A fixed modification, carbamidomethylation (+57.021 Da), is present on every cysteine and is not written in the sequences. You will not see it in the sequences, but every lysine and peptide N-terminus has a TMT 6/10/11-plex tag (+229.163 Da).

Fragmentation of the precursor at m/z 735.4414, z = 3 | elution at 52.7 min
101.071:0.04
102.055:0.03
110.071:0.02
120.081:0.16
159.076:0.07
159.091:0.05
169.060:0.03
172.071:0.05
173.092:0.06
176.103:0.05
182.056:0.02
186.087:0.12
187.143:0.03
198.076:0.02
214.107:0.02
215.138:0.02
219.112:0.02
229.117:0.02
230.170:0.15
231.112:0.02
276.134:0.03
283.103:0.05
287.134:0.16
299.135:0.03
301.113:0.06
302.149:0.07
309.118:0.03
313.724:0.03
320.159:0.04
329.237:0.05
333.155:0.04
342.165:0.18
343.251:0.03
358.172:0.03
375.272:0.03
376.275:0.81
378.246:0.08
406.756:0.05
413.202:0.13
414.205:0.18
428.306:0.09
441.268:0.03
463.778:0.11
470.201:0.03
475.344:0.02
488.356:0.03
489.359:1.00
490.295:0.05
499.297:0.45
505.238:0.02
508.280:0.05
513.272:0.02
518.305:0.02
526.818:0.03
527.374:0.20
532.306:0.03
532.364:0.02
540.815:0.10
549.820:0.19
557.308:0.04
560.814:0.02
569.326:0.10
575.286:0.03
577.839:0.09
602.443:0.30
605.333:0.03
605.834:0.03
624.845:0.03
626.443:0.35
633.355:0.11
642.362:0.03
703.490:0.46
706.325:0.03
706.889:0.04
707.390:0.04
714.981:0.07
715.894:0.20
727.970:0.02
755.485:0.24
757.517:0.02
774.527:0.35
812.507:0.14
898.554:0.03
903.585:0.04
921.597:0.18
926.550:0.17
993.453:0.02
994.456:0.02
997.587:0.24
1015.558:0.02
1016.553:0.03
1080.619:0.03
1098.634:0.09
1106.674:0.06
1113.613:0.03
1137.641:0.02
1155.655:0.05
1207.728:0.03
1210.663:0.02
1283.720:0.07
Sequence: VVVVEGNATGQFATLLK [0.99]
Mods: only the fixed ones | Chemical formula: C95[13C]8H172N22[15N]2O28 | Error: +1.9 ppm | Cleavages seen: 16 of 16 | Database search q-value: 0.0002
Explained peaks:
489.36  y2
376.28  y1
703.49  y4
774.53  y5
626.44  b4
602.44  y3
997.59  b8
755.49  b5
527.37  b3
921.60  y6
926.55  b7
120.08  immonium F
287.13  int(NAT)
230.17  cleaved tag
812.51  b6
186.09  int(NA)
428.31  b2
1098.63  b9
302.15  int(FAT-H2O)
159.08  int(TG)
1283.72  b11
301.11  int(EGN)
1106.67  y8
173.09  int(AT)
1155.66  b10
329.24  b1
172.07  int(GN)
283.10  int(EGN-H2O)
333.16  int(GQF)
101.07  immonium Q
320.16  int(FAT)
903.59  y6-H2O
102.06  immonium E
1207.73  y9
276.13  int(QF)
358.17  int(ATGQ)
898.55  a7
187.14  int(TL-CO)
1080.62  b9-H2O
219.11  int(FA)
215.14  int(TL)
229.12  int(VE)
1137.64  b10-H2O
Likely co-fragmented peptide: SEEMWTPPPPVLEFSAR/3 at m/z 734.71, with b3 575.29, b4 706.33, b6 993.45, y9 1015.56

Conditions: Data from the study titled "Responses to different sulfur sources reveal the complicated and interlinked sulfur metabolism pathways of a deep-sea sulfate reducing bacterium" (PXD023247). Biological source: Oceanidesulfovibrio marinus. The sample: run type: fraction series; strain: CS1; material: cells. Proteins were proteolysed with trypsin. Instrument: Q Exactive Plus, HCD.